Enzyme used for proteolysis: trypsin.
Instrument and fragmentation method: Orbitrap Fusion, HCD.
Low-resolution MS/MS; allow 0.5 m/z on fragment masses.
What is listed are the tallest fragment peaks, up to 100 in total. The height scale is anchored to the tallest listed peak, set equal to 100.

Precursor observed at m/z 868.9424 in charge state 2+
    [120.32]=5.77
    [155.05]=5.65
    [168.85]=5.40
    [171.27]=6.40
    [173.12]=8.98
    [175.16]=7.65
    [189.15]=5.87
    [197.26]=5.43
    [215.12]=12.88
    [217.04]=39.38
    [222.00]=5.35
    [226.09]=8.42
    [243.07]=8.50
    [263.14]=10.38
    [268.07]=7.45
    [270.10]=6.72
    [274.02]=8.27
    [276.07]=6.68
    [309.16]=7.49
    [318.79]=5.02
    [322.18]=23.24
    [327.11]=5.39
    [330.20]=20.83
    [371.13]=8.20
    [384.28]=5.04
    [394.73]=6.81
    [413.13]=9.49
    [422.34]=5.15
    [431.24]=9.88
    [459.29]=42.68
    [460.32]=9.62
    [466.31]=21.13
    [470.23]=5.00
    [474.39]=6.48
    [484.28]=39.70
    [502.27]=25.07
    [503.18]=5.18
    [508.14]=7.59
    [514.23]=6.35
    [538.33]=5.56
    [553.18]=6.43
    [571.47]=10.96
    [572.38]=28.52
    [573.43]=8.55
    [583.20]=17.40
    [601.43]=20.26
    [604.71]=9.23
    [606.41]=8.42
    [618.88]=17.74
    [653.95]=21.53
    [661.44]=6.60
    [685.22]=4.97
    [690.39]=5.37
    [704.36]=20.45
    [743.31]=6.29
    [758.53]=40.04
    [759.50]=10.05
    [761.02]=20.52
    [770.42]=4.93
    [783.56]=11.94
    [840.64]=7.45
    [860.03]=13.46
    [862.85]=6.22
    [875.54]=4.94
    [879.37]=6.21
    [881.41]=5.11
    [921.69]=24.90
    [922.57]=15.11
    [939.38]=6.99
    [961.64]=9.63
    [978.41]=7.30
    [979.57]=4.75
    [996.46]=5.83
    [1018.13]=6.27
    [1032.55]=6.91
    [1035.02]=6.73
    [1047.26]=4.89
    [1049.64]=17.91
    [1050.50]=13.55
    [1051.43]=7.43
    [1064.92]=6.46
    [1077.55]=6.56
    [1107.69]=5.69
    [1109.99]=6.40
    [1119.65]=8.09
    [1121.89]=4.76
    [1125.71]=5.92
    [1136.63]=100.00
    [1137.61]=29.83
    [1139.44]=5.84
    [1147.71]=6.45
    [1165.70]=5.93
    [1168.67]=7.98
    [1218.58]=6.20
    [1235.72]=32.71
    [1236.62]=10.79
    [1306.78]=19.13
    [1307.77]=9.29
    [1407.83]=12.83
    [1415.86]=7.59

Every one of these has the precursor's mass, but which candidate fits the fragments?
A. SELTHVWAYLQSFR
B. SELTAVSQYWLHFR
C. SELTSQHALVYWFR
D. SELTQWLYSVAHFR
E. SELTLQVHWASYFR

B, sequence SELTAVSQYWLHFR. b and y ions with a match: 11 for A, 22 for B, 15 for C, 13 for D and 14 for E.

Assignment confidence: near certain, 99%
Peaks accounted for: [(175.16, "y1"), (189.15, "a2"), (217.04, "b2"), (322.18, "y2"), (330.20, "b3"), (413.13, "b4-18"), (431.24, "b4"), (459.29, "y3"), (460.32, "y3 M+1"), (474.39, "a5"), (484.28, "b5-18"), (502.27, "b5"), (503.18, "b5 M+1"), (572.38, "y4"), (601.43, "b6"), (653.95, "y10(2+)"), (704.36, "y11(2+)"), (758.53, "y5"), (759.50, "y5 M+1"), (761.02, "y12(2+)"), (860.03, "prec-18(2+)"), (921.69, "y6"), (922.57, "y6 M+1"), (979.57, "b9"), (1032.55, "y7-17"), (1049.64, "y7"), (1050.50, "y7 M+1"), (1119.65, "y8-17"), (1136.63, "y8"), (1137.61, "y8 M+1"), (1147.71, "b10-18"), (1165.70, "b10"), (1218.58, "y9-17"), (1235.72, "y9"), (1236.62, "y9 M+1"), (1306.78, "y10"), (1307.77, "y10 M+1"), (1407.83, "y11"), (1415.86, "b12")]